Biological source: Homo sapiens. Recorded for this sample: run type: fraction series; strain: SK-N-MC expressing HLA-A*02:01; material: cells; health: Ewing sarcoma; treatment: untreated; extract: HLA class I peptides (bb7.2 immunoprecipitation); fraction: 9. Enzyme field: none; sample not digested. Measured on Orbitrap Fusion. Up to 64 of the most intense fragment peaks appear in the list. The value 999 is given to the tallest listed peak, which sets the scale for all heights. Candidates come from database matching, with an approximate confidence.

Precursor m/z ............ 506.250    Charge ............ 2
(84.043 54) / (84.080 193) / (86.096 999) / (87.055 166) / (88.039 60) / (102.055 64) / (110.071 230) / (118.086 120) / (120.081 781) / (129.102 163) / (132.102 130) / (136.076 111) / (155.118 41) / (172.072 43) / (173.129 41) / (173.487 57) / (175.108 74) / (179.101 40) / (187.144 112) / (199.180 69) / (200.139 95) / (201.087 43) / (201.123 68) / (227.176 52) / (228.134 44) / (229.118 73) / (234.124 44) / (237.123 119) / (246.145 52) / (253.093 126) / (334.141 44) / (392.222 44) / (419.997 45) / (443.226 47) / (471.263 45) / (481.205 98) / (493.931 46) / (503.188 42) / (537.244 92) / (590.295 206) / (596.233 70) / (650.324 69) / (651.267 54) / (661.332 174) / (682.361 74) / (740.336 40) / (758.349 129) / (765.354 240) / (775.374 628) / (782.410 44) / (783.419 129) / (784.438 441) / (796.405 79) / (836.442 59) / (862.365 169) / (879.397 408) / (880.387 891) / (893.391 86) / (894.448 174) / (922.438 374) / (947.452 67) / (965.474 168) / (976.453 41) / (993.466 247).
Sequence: KQDAFANFA
Certainty: 99%
Calculated mass: 1010.4821 Da
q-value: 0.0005
Observed mass: 1010.485 Da
Stretches of unproven order: K1-A4
Peak identities:
y2+	237.123
b4+	443.226
b5+	590.295
b6+	661.332
b7+	775.374
b8+	922.438
y3-NH3+	334.141
b7-NH3+	758.349
a8+	894.448
imm(Q-NH3)	84.043
imm(K-NH3)	84.080
imm(N)	87.055
imm(D)	88.039
imm(F)	120.081